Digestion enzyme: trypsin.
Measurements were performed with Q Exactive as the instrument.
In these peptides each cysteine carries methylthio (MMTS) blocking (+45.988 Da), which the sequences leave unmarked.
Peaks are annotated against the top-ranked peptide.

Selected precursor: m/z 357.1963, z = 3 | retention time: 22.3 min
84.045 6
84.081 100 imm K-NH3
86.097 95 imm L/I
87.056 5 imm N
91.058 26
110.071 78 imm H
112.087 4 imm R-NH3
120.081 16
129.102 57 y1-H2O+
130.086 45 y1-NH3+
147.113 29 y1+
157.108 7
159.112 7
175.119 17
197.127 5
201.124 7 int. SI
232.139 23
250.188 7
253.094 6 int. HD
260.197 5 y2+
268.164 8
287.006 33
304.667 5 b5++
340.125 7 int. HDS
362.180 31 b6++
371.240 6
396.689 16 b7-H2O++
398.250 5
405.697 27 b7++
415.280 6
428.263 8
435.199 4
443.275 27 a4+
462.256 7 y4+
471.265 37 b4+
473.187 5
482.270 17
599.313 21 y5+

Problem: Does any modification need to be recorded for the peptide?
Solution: Modifications to report: none.

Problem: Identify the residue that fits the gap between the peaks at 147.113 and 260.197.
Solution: Gap 113.084: leucine or isoleucine (L/I), residue mass 113.084.

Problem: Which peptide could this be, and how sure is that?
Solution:
1. RSNIHDSIK (confident)